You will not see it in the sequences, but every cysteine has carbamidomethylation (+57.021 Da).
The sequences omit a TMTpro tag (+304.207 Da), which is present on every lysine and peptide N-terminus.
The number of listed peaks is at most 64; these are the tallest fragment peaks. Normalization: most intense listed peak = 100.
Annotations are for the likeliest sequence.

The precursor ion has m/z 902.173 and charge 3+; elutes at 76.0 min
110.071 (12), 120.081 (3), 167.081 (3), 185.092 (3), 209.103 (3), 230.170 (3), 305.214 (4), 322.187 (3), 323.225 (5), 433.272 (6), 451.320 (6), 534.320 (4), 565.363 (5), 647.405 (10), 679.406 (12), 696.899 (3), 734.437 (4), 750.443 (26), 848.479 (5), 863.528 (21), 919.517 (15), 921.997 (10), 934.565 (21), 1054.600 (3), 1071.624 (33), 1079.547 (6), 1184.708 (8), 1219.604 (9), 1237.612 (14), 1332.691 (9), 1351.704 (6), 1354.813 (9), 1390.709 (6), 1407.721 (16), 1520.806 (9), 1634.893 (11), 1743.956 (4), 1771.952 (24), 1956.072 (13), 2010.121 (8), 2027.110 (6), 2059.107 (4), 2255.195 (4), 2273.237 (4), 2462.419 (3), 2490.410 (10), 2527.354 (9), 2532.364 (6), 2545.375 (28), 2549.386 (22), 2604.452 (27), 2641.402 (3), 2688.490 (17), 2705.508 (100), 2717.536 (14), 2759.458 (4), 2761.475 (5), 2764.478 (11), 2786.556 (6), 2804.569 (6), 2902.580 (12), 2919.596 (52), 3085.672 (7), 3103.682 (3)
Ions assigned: y1 +K at 451.320, y2 +N at 565.363, y3 +N at 679.406, y4 +A at 750.443, y5 +I at 863.528, y6 +A at 934.565, y7 +H at 1071.624, y8 +I at 1184.708, y10 +GL at 1354.813, b1 +Q at 433.272, b2 +T at 534.320, b3 +I at 647.405, b4 +S at 734.437, b5 +N at 848.479, b6 +A at 919.517, b7 +C at 1079.547, b9 +GT at 1237.612, b11 +IG at 1407.721, b12 +L at 1520.806, y7-NH3 at 1054.600, y19-NH3 at 2255.195, b9-H2O at 1219.604, b10-H2O at 1332.691, int IHA at 322.187, imm H at 110.071, tag ion at 305.214
ID: QTISNACGTIGLIHAIANNK - 99%
Monoisotopic mass: 2703.4987 Da
Matched intensity: 37%
From protein: Ubiquitin carboxyl-terminal hydrolase isozyme L3 (Uchl3, Q91Y78)
Protein positions: 89-108
Observed mass: 2703.497 Da
Residues whose order the peaks leave open: G8-T9

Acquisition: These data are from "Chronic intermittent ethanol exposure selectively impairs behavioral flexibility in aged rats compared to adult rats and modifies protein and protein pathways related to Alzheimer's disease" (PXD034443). The sample under study is from Rattus norvegicus. Sample details: material: hippocampus; time: aged (70 weeks old at start); tmt mix: ethanol gavage and water gavage rats; fraction: 5. Proteolysis was carried out with trypsin. The peptides were measured on Q Exactive HF.